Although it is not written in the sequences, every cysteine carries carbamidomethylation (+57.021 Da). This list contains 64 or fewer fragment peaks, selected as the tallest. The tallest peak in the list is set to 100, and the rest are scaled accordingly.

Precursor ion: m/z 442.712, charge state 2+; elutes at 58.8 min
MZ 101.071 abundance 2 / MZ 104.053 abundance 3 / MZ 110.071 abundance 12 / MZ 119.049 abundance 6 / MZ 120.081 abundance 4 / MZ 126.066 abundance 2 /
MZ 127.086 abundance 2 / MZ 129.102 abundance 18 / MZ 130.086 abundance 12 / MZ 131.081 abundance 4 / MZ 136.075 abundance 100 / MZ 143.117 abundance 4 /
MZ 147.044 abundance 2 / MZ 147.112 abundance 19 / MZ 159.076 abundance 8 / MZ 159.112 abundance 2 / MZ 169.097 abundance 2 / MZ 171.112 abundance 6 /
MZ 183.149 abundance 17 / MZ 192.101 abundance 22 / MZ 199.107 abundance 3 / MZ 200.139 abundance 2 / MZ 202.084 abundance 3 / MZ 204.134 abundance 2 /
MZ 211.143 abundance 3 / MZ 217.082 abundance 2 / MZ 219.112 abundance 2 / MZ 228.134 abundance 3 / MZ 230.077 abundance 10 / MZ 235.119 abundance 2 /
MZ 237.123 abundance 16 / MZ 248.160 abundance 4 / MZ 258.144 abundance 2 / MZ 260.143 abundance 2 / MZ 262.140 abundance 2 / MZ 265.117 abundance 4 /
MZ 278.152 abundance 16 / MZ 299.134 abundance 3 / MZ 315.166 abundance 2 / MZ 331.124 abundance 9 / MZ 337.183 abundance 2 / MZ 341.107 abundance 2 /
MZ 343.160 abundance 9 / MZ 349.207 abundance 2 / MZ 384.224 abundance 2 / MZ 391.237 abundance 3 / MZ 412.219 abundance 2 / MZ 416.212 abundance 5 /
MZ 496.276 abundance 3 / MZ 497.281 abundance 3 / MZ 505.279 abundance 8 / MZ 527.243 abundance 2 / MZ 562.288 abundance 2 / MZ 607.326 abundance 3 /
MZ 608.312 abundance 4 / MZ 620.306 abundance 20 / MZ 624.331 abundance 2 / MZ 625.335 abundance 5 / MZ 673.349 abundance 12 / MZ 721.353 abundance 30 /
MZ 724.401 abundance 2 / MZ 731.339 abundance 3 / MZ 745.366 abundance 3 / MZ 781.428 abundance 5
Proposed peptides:
* YTDNIMK (prob. 0.99)
Modifications: none
Molecular formula: C38H61N9O13S
Theoretical neutral mass: 883.4110 Da
Matched intensity: 61%
Backbone bonds with an ion: 6 of 6
Source protein: CMP-sialic acid transporter (SLC35A1, P78382)
Position in protein: 266-272
Protein's organism: Homo sapiens
Fragment assignments:
- Imm-M, 104.05
- y1-H2O, 129.10
- y1-NH3, 130.09
- Imm-Y, 136.08
- y1, 147.11
- int(NI-CO), 200.14
- int(TD), 217.08
- int(NI), 228.13
- int(DN), 230.08
- a2, 237.12
- y2-H2O, 260.14
- b2, 265.12
- y2, 278.15
- int(TDN), 331.12
- int(DNI), 343.16
- y3, 391.24
- y4, 505.28
- y5, 620.31
- y6, 721.35

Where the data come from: Biological source: Homo sapiens. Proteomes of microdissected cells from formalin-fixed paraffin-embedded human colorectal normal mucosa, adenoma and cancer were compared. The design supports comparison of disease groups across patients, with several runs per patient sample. Conditions of this sample: material: colorectal tissue, microdissected cells (FFPE); clinical group: normal mucosa. Cleaved with trypsin. The technique used to fragment the peptides was HCD.